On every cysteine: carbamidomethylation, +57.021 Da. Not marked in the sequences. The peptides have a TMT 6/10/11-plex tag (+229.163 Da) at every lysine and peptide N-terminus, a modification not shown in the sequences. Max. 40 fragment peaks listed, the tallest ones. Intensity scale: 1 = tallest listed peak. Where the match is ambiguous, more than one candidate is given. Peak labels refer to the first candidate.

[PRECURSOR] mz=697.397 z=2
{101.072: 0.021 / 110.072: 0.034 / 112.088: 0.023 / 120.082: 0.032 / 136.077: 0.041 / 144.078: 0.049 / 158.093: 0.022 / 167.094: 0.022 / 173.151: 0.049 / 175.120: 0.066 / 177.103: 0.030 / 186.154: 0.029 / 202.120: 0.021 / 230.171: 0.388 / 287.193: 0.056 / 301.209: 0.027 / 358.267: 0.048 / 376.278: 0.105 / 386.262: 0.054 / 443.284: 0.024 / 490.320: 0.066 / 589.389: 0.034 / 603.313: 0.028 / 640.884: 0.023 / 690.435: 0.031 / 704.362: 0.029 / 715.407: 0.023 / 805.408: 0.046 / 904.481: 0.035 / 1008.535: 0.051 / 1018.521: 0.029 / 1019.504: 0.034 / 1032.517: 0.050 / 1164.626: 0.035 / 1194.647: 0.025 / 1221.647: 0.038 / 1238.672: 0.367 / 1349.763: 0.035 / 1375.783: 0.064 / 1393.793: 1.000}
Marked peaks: 376.28 = y1, 490.32 = y2, 589.39 = y3, 690.44 = y4, 1008.54 = y7, 287.19 = b1, 386.26 = b2, 443.28 = b3, 603.31 = b4, 704.36 = b5, 805.41 = b6, 904.48 = b7, 1018.52 = b8, 358.27 = a2, 1393.79 = precursor, 230.17 = cleaved tag
Peptide: GVGCTTVNK (confidence 99%)
Modified residues: only the fixed ones; Monoisotopic mass: 1392.7801 Da; Explained intensity: 64%; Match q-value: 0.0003; Protein match: Acetyl-CoA C-acyltransferase (H16_A0170, Q0KF99); Taxon: Cupriavidus necator; Observed mass: 1392.779 Da; Peptide ends: one end was not made by the enzyme

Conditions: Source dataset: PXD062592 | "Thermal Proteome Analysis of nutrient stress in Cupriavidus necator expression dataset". Sample: Cupriavidus necator H16. Digested with trypsin. Measurements were performed with Q Exactive as the instrument. Multiply charged fragments may be listed at their singly charged m/z, since the data were charge-deconvoluted.